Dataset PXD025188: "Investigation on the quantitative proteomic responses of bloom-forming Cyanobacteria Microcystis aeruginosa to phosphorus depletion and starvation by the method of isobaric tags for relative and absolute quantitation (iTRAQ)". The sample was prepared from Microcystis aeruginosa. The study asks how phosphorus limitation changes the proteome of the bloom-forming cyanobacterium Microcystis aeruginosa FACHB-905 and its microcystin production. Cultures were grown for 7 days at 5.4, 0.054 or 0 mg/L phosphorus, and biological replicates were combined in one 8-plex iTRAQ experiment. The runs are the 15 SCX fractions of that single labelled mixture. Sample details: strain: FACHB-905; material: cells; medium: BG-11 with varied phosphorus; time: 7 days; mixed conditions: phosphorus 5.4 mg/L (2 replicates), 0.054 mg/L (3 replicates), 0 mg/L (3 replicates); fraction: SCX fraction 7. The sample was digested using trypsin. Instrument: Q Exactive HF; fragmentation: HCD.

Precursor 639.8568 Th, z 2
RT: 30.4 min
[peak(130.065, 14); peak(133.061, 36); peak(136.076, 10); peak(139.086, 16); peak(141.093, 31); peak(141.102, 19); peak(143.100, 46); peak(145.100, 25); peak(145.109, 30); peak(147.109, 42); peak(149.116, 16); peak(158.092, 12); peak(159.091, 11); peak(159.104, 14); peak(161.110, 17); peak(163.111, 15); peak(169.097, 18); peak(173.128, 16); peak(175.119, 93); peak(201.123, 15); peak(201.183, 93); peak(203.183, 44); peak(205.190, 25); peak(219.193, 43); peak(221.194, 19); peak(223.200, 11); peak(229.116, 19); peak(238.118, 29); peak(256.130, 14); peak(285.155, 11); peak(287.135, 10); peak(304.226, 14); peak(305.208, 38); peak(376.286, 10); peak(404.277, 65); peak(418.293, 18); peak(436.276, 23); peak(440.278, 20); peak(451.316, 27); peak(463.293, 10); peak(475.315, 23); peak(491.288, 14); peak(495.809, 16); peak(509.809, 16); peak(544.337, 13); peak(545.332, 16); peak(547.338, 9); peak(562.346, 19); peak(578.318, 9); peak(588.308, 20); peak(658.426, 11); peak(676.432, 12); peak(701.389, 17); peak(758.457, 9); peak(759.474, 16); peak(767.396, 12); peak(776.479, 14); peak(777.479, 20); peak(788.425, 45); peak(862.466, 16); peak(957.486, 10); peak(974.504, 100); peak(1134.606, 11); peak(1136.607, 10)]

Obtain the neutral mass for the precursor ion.
Computed: 1277.699 Da. Method: (m/z − 1.00728) × 2.

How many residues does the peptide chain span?
A total of 8 residues.

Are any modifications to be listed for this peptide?
Yes, the peptide has an iTRAQ 8-plex tag on the N-terminus.

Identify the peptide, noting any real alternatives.
(+304.21)-WSLGNIER [almost certain, 98%]

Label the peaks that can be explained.
ion	m/z
y1-17	158.092
Imm-W	159.091
y1	175.119
y2-17	287.135
cleaved tag	305.208
a1	463.293
b1	491.288
b2	578.318
y5	588.308
y6	701.389
y7	788.425
b5	862.466